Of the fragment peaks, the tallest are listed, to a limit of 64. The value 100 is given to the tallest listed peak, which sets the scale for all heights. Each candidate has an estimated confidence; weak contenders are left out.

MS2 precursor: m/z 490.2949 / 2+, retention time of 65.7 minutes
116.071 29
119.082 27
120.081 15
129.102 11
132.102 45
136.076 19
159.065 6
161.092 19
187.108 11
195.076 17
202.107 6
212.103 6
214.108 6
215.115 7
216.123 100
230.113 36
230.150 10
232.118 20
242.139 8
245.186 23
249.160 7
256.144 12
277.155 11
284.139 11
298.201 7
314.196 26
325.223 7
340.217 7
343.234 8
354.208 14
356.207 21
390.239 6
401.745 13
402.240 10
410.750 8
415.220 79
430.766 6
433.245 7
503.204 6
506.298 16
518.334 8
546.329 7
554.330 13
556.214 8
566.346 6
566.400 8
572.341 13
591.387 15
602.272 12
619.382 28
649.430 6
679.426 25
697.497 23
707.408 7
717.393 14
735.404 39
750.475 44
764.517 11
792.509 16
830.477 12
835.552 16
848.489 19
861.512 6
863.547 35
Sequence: TQTKLYLI
P(correct): 0.99
Next best: none
Mods: none; Elemental formula: C46H78N10O13; Backbone bonds with an ion: 5 of 7; Precursor neutral mass: 978.575 Da; Order taken from the database: T1-Q2, K4-L5
Matched peaks:
132.102 → y1+
245.186 → y2+
649.430 → y5+
750.475 → y6+
230.113 → b2+
572.341 → b5+
735.404 → b6+
848.489 → b7+
390.239 → y3-H2O+
861.512 → y7-NH3+
430.766 → y7-H2O++
212.103 → b2-H2O+
554.330 → b5-H2O+
717.393 → b6-H2O+
830.477 → b7-H2O+
707.408 → a6+
325.223 → internal TKL-H2O
343.234 → internal TKL
506.298 → internal TKLY
518.334 → internal KLYL
136.076 → imm Y

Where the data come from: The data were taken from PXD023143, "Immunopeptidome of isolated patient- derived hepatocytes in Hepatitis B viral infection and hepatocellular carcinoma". The sample derives from Homo sapiens. Experimental condition: extract: HLA-I bound peptides (immunoprecipitation). Undigested sample; no protease applied. The fragmentation method was HCD, and the measurements were made on Orbitrap Fusion Lumos.